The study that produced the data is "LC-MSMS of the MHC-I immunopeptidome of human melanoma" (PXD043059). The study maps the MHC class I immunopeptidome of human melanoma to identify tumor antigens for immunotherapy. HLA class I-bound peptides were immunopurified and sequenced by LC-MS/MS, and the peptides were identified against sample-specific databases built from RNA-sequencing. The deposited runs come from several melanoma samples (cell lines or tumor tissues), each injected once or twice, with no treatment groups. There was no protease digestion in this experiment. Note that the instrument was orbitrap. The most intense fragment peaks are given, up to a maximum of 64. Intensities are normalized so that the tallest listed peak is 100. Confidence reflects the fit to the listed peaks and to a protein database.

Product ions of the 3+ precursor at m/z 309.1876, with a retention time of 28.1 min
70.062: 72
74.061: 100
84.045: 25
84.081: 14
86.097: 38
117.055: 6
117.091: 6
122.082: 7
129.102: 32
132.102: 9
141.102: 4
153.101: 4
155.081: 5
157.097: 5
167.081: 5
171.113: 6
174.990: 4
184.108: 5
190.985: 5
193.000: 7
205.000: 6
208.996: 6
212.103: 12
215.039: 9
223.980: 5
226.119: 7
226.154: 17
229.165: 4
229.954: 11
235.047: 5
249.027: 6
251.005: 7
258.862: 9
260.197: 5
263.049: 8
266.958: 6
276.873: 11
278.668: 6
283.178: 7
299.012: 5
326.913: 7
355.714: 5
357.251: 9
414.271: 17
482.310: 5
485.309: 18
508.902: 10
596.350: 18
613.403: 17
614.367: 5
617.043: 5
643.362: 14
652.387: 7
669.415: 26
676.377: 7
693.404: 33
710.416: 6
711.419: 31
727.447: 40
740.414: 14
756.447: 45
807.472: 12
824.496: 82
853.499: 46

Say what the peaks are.
y1 +L at 132.102, y2 +K at 260.197, y3 +P at 357.251, y4 +G at 414.271, y5 +A at 485.309, y6 +K at 613.403, y7 +N at 727.447, y8 +P at 824.496, y7-NH3 at 710.416, y7-NH3^2+ at 355.714, y8-NH3 at 807.472, a1 at 74.061, a2 at 171.113, internal GP at 155.081, internal PN-CO at 184.108, internal PN at 212.103, internal AGP at 226.119, internal PK at 226.154, internal GPK at 283.178, imm. K-NH3 at 84.081, imm. L/I at 86.097

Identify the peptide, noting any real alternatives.
TPNKAGPKL [firm]

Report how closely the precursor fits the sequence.
A theoretical m/z of 309.1870 puts the error at +1.8 ppm.